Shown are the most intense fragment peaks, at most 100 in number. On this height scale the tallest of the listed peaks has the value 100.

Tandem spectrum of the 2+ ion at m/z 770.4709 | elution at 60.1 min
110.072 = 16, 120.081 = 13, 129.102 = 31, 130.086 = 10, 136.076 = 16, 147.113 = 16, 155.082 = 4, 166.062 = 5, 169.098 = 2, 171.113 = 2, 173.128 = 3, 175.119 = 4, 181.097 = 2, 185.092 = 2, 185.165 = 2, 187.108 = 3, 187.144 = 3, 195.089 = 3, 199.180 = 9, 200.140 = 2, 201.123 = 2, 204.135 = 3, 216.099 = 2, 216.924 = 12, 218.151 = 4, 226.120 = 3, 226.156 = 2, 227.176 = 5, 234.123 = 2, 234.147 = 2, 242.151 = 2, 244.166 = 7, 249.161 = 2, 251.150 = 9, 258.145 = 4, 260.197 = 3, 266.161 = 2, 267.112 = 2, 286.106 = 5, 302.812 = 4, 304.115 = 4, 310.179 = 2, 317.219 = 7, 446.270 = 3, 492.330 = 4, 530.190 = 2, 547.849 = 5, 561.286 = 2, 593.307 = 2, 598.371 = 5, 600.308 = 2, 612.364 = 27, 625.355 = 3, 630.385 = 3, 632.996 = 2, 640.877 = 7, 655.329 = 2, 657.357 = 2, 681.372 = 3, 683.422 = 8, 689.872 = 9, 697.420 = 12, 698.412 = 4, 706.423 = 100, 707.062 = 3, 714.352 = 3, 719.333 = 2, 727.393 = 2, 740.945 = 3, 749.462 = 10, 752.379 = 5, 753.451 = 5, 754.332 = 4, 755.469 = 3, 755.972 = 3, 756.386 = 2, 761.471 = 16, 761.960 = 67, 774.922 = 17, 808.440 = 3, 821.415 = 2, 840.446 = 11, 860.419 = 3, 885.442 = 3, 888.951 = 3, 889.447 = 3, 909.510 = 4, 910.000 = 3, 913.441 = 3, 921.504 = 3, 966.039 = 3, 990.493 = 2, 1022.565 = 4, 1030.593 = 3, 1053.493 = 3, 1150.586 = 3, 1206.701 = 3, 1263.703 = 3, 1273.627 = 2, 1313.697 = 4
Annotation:
y1	147.113
y2	260.197
y3	317.219
y4	446.270
y6	630.385
b2	187.108
b3	258.145
b10 2+	547.849
b11 2+	612.364
b12 2+	640.877
b13 2+	697.420
y1-H2O	129.102
y1-NH3	130.086
b2-H2O	169.098
b11-NH3	1206.701
b12-NH3	1263.703
precursor-H2O 2+	761.471
precursor-NH3 2+	761.960
Peptide matches:
#1 SVARRVLQALEGLK (almost certain)
Modifications: none | Molecular formula: C67H122N22O19 | Calculated monoisotopic mass: 1538.9257 Da | Precursor error: +1.0 ppm | Protein match: Small ribosomal subunit protein eS19 (Rps19, Q9CZX8) | Protein positions: 98-111 | Taxon: Mus musculus | Measured neutral mass: 1538.927 Da | Order not shown by the fragments: S1-V2, R4-Q8, A9-L10

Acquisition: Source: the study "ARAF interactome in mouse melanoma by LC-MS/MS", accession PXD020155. Biological source: Mus musculus. Sample details: strain: NRAS-mutated mouse melanoma cells; material: cultured melanoma cells; medium: HAM F-12 with 10% fetal bovine serum; extract: anti-ARAF immunoprecipitation, on-bead tryptic digest. The sample was digested using trypsin. Acquisition details: instrument Q Exactive HF-X, fragmentation HCD.